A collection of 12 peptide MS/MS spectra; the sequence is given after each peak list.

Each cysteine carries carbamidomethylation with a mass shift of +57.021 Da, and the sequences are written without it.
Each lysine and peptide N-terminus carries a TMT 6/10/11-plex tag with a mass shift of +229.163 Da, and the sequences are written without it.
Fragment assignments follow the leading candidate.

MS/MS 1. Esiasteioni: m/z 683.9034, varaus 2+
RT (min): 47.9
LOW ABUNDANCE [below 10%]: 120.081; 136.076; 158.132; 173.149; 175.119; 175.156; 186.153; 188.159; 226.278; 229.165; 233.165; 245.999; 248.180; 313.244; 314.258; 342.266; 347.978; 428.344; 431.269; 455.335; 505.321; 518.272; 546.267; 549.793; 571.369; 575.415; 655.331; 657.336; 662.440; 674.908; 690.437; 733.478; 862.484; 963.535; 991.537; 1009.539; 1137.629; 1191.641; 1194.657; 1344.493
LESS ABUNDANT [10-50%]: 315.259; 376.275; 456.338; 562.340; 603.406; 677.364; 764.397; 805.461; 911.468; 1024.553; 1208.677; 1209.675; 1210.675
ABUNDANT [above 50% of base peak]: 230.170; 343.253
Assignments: immonium F (120.081), intact tag (230.170), a1 (315.259), b1 (343.253), y1 (376.275), a2 (428.344), b2 (456.338), y2 (505.321), y3 (562.340), a3 (575.415), b3 (603.406), a4 (662.440), y4 (677.364), b4 (690.437), y5 (764.397), b5 (805.461), b6 (862.484), y6 (911.468), a7 (963.535), b7 (991.537), y7 (1024.553)
Putative peptide: LLFSDGEK
Est. probability: 99%
Bonds covered: 7 of 7

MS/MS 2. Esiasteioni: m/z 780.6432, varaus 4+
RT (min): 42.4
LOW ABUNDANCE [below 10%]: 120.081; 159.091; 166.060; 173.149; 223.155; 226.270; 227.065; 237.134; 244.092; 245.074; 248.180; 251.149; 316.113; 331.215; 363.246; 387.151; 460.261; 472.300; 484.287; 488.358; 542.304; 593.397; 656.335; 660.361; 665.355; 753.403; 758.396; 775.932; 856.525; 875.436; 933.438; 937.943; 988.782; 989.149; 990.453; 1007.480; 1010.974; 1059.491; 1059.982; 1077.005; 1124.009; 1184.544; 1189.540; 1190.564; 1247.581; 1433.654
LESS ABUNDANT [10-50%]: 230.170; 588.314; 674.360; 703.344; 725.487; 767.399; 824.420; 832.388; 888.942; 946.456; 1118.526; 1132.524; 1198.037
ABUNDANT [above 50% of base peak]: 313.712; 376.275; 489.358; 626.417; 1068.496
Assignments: immonium W (159.091), internal HL-CO (223.155), internal DE-H2O (227.065), intact tag (230.170), internal VH (237.134), internal QD (244.092), internal DE (245.074), internal HL (251.149), y3 2+ (313.712), b1 (331.215), y4 2+ (363.246), y1 (376.275), b2 (460.261), y6-NH3 2+ (484.287), y2 (489.358), b3 (588.314), y3 (626.417), b8-H2O 2+ (665.355), b8 2+ (674.360), b4 (703.344), y4 (725.487), b9-H2O 2+ (758.396), b9 2+ (767.399), b10 2+ (824.420), b5 (832.388), y5 (856.525), b11 2+ (888.942), b6 (933.438), b12-NH3 2+ (937.943), b12 2+ (946.456), b7 (990.453), b13 2+ (1010.974), b14-H2O 2+ (1059.491), b14-NH3 2+ (1059.982), b14 2+ (1068.496), b15-NH3 2+ (1124.009), b15 2+ (1132.524), b16 2+ (1198.037), b17 2+ (1247.581)
Putative peptide: TEQDETGKWNEDEDQMVHLK
Est. probability: 99%
Bonds covered: 19 of 19

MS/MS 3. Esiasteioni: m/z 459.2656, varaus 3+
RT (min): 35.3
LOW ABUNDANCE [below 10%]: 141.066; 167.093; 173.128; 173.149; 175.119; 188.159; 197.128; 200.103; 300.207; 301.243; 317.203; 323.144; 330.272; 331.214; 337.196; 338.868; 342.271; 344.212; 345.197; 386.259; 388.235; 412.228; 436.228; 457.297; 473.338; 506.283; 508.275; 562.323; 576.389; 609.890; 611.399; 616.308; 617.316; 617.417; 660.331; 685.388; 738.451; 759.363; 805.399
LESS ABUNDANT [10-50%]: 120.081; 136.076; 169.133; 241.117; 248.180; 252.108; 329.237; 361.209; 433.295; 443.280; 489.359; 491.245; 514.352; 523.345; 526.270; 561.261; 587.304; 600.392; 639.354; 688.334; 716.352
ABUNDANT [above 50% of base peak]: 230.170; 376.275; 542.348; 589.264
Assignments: intact tag (230.170), a1 (317.203), b1 (345.197), y1 (376.275), y2 (489.359), b3 (589.264), y3-NH3 (600.392), y3 (617.417), b4 (688.334), b5 (759.363)
Putative peptide: DDEVAQLK
Est. probability: 99%
Bonds covered: 6 of 7

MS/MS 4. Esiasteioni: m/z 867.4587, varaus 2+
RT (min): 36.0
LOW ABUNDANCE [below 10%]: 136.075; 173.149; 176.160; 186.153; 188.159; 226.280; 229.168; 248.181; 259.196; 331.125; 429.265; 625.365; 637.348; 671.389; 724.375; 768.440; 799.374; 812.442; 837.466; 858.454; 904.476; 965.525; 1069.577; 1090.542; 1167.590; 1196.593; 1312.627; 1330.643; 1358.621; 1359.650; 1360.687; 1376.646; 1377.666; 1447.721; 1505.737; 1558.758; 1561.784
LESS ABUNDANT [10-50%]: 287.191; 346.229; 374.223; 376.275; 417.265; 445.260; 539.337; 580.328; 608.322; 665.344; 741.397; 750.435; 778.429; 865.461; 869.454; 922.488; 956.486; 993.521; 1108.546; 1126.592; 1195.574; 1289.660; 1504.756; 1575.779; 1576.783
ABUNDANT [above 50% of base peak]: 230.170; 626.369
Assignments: immonium Y (136.075), intact tag (230.170), a1 (259.196), b1 (287.191), internal SGAD (331.125), a2 (346.229), b2 (374.223), y1 (376.275), a3 (417.265), b3 (445.260), y2 (539.337), a4 (580.328), b4 (608.322), y3 (626.369), a5 (637.348), b5 (665.344), y4 (741.397), a6 (750.435), b6 (778.429), a7 (837.466), p-H2O 2+ (858.454), b7 (865.461), y6 (869.454), b8-H2O (904.476), b8 (922.488), y7 (956.486), a9 (965.525), b9 (993.521), y8 (1069.577), b10-H2O (1090.542), b10 (1108.546), y9 (1126.592), a11 (1167.590), b11 (1195.574), y10 (1289.660), y11 (1360.687), y12 (1447.721)
Putative peptide: GSAYGLSGADSYK
Est. probability: 99%
Bonds covered: 12 of 12

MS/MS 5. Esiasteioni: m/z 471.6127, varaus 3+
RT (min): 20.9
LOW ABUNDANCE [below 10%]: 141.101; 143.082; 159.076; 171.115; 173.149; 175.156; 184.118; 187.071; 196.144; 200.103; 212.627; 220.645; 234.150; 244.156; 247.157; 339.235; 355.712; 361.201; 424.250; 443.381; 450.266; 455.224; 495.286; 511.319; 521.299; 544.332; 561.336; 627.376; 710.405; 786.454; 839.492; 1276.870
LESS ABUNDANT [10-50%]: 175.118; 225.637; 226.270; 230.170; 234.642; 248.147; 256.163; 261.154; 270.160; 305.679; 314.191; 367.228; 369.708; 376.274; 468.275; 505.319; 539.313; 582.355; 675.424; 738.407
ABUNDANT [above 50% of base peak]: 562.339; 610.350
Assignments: internal AA (143.082), internal GE-CO (159.076), b1 2+ (184.118), internal GE (187.071), internal AQ (200.103), b2-H2O 2+ (225.637), intact tag (230.170), b2 2+ (234.642), y2-H2O 2+ (244.156), b3-H2O 2+ (261.154), b3 2+ (270.160), b4 2+ (305.679), a1 (339.235), b1 (367.228), b5 2+ (369.708), y1 (376.274), b2-H2O (450.266), b2 (468.275), y2 (505.319), a3 (511.319), b3-H2O (521.299), b3 (539.313), y3-H2O (544.332), y3 (562.339), a4 (582.355), b4 (610.350), y4 (675.424), b5 (738.407), y5-NH3 (786.454)
Putative peptide: HTAAQLGEK
Est. probability: 99%
Bonds covered: 8 of 8

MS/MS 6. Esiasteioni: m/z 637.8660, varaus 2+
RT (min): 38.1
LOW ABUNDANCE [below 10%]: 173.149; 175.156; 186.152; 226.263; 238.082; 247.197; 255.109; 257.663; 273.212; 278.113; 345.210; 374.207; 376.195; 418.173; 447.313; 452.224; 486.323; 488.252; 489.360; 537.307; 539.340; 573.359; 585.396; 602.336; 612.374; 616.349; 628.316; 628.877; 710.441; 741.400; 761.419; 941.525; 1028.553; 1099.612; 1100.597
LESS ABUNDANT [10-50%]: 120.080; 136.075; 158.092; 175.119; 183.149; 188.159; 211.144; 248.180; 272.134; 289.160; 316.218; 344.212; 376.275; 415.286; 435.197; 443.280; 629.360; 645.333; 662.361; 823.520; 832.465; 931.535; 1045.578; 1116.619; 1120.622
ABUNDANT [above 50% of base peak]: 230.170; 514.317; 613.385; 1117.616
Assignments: intact tag (230.170), a1 (316.218), b1 (344.212), y1 (376.275), a2 (415.286), b2 (443.280), a3 (486.323), b3 (514.317), p-NH3 2+ (629.360), y4 (761.419)
Putative peptide: NVAHM[+15.9949]TK
Est. probability: 90%
Bonds covered: 4 of 6

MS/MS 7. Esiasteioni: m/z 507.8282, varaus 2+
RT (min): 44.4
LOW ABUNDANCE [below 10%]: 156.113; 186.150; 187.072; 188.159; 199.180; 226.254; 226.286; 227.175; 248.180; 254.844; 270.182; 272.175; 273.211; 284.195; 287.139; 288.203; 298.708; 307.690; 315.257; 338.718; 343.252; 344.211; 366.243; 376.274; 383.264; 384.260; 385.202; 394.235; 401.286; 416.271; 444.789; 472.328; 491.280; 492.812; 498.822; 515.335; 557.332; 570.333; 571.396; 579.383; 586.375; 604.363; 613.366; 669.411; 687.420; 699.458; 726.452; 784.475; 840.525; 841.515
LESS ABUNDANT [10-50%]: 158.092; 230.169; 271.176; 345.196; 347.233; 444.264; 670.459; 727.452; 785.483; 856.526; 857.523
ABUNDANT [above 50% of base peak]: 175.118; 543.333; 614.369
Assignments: y1-NH3 (158.092), y1 (175.118), internal LI-CO (199.180), internal LI (227.175), intact tag (230.169), internal VVA (270.182), y2-NH3 (271.176), internal VAL (284.195), y2 (288.203), b1 (345.196), internal VVAL (383.264), y3-NH3 (384.260), y3 (401.286), a2 (416.271), b2 (444.264), y4 (472.328), p-H2O 2+ (498.822), a3 (515.335), b3 (543.333), y5 (571.396), a4 (586.375), b4 (614.369), y6 (670.459), a5 (699.458), b5 (727.452)
Putative peptide: DVVALIR
Est. probability: 90%
Alternatives: DVVALLR - 5%
These differ only by I and L, which have the same mass.
Bonds covered: 6 of 6

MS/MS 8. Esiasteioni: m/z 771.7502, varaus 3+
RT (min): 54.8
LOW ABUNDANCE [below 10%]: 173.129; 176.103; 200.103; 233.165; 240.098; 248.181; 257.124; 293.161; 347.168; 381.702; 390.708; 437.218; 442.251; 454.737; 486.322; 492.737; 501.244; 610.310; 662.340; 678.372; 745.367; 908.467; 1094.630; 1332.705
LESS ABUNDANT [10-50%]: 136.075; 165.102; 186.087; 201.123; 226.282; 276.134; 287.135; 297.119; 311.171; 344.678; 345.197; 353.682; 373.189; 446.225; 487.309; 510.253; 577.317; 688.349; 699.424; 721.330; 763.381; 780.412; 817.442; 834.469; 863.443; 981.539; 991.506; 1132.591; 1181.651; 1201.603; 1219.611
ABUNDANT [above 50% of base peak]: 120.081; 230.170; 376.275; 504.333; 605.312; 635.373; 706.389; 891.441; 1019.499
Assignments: immonium F (120.081), immonium Y (136.075), internal IS-CO (173.129), internal GQ (186.087), internal QA (200.103), internal IS (201.123), intact tag (230.170), internal QQ (257.124), internal FQ (276.134), internal TGQ (287.135), b1 (345.197), internal FQA (347.168), y1 (376.275), b2 (442.251), y2-H2O (486.322), y2-NH3 (487.309), y2 (504.333), a3 (577.317), b3 (605.312), y3 (635.373), b4-H2O (688.349), b5-H2O (745.367), b5 (763.381), y5-NH3 (817.442), y5 (834.469), a6 (863.443), b6 (891.441), y6 (981.539), a7 (991.506), b7 (1019.499), y7 (1094.630), b8 (1132.591), y8 (1181.651), b9-H2O (1201.603), b9 (1219.611), b10 (1332.705)
Putative peptide: DPYTGQQISLFQAMQK
Est. probability: 99%
Bonds covered: 13 of 15

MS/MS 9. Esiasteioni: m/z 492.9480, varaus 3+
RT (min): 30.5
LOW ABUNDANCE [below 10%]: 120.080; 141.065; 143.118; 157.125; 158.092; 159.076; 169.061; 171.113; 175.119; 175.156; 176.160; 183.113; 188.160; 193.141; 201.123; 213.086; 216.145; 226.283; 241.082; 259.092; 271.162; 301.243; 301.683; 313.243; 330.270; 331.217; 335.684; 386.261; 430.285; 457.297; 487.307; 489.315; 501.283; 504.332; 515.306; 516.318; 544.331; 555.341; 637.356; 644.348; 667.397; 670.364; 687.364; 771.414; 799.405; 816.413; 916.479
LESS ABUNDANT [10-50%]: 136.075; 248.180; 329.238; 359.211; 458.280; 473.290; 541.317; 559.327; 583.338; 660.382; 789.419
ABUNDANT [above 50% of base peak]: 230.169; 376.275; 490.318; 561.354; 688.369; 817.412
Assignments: internal VA-CO (143.118), internal VA (171.113), internal VT-H2O (183.113), internal VT (201.123), intact tag (230.169), internal EE-H2O (241.082), internal EE (259.092), a1 (331.217), b1 (359.211), y1 (376.275), a2 (430.285), b2 (458.280), y2-NH3 (473.290), y2 (490.318), b3-H2O (541.317), y3-NH3 (544.331), b3 (559.327), y3 (561.354), b4-H2O (670.364), b4 (688.369), a5 (789.419), b5-H2O (799.405), b5 (817.412), b6 (916.479)
Putative peptide: EVTEEVANK
Est. probability: 99%
Bonds covered: 8 of 8

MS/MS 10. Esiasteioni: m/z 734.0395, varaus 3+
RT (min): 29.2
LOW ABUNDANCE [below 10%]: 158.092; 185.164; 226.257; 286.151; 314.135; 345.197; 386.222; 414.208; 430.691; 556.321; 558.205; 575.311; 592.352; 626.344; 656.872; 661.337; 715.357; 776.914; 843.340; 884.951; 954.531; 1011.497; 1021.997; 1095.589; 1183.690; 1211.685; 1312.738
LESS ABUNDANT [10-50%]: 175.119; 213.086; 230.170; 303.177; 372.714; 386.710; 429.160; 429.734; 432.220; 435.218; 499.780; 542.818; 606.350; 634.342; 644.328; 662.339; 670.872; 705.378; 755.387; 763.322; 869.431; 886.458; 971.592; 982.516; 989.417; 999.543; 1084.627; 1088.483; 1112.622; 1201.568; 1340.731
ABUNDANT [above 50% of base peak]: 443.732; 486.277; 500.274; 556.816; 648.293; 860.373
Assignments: y1-NH3 (158.092), y1 (175.119), internal PD (213.086), intact tag (230.170), y2-NH3 (286.151), y2 (303.177), internal PDT (314.135), b4 2+ (386.710), y3-H2O (414.208), internal PDTD (429.160), y7 2+ (430.691), y3 (432.220), b5-NH3 2+ (435.218), b5 2+ (443.732), b6 2+ (500.274), b7 2+ (556.816), internal PDTDE (558.205), b8 2+ (606.350), b3-NH3 (626.344), y5 (648.293), b9 2+ (670.872), b4-NH3 (755.387), y6 (763.322), b11 2+ (776.914), y7-NH3 (843.340), y7 (860.373), b5-NH3 (869.431), b13 2+ (884.951), b5 (886.458), b6-NH3 (982.516), y8 (989.417), b6 (999.543), a7 (1084.627), y9 (1088.483), b7-NH3 (1095.589), b7 (1112.622), a8 (1183.690), y10 (1201.568), b8 (1211.685), a9 (1312.738), b9 (1340.731)
Putative peptide: ERQENILVEPDTDEQR
Est. probability: 98%
Bonds covered: 11 of 15

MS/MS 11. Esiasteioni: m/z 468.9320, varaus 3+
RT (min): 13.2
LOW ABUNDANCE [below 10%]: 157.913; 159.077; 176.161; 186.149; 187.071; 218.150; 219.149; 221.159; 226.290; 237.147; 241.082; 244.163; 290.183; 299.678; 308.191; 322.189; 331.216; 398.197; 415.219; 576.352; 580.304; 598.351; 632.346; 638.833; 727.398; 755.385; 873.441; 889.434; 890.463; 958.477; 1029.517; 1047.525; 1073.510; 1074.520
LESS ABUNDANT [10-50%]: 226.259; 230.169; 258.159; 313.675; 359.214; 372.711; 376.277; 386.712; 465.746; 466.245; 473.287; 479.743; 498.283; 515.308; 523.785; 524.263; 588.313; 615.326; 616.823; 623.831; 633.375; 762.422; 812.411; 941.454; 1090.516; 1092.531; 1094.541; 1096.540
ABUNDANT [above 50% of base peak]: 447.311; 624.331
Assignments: internal EG-CO (159.077), internal EG (187.071), intact tag (230.169), b2 2+ (258.159), y4-H2O 2+ (308.191), b3-NH3 2+ (313.675), b3 2+ (322.189), a1 (331.216), b1 (359.214), y5-H2O 2+ (372.711), y1 (376.277), b4 2+ (386.712), b5 2+ (415.219), y2 (447.311), b6 2+ (479.743), b2-NH3 (498.283), b2 (515.308), y7 2+ (523.785), y3 (576.352), y4 (633.375), b4-NH3 (755.385), y5 (762.422), b5-NH3 (812.411), y6-NH3 (873.441), y6 (890.463), b6-NH3 (941.454), b6 (958.477), b7 (1029.517)
Putative peptide: ERQEGEAK
Est. probability: 99%
Bonds covered: 7 of 7

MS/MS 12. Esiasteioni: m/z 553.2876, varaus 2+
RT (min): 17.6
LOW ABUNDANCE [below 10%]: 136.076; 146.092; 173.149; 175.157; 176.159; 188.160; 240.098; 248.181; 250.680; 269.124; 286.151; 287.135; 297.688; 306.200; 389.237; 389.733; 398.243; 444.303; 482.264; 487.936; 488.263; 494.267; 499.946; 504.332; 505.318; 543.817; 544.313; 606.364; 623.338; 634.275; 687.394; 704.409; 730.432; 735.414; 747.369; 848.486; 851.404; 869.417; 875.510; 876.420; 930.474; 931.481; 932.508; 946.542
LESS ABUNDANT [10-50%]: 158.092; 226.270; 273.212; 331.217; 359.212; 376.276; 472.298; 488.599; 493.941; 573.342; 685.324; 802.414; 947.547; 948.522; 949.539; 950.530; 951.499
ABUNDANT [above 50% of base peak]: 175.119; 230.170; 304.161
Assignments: y1-NH3 (158.092), y1 (175.119), intact tag (230.170), y2-H2O (286.151), y2-NH3 (287.135), y2 (304.161), a1 (331.217), b1 (359.212), a2 (444.303), b2 (472.298), b3 (573.342), y5 (634.275), b4 (687.394), y6 (747.369), b5 (802.414)
Putative peptide: ELTNDER
Est. probability: 98%
Bonds covered: 6 of 6

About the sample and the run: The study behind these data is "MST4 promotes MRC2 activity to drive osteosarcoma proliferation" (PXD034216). The sample is from Homo sapiens. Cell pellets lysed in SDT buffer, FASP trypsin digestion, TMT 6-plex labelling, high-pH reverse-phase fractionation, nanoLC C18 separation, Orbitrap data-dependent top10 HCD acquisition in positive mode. Conditions of this sample: strain: SaOS-2; material: osteosarcoma cells; tmt mix: MST4 overexpression and empty vector control, three replicates each. The digest was prepared with trypsin. Acquired on Orbitrap Fusion with HCD.